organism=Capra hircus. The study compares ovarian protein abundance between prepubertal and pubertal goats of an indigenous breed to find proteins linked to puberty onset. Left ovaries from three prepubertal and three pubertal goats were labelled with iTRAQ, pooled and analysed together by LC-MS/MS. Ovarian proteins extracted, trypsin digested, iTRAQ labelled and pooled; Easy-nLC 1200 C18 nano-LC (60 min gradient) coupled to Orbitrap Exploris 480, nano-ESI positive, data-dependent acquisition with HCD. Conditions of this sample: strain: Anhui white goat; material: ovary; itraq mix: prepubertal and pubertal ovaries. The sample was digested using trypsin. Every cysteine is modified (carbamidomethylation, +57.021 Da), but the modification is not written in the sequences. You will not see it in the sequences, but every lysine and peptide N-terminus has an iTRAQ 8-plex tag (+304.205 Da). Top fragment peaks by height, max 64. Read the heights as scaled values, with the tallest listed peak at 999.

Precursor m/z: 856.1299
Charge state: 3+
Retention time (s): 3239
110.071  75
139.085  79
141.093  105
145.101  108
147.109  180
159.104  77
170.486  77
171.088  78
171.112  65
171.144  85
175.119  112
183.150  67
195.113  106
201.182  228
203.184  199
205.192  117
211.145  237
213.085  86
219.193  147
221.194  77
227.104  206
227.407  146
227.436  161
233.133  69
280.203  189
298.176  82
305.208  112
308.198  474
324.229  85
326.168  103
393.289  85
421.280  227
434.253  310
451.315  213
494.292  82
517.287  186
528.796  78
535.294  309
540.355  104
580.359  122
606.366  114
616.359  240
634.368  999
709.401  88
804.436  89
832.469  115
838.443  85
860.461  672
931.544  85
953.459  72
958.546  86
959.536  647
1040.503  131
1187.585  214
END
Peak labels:
y1 451.315
y2 580.359
y3 709.401
y4 838.443
y5 953.459
y6 1040.503
y7 1187.585
b1 434.253
b2 535.294
b3 634.368
b5 860.461
b6 959.536
b2-H2O 517.287
b3-H2O 616.359
a3 606.366
a5 832.469
internal-PL-CO 183.150
internal-PP 195.113
internal-PL 211.145
internal-TVP 298.176
internal-PPL 308.198
internal-PLL 324.229
internal-VPE 326.168
internal-PPLL 421.280
Interpretation: ETVPEVPPLLFSDEEEK - 99%
Modified residues: only the fixed ones; Monoisotopic mass: 2565.3675 Da; Mass error: +0.1 ppm; Bond coverage: 12 of 16; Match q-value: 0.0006; Residues the ladder does not order: P4-E5, P7-L10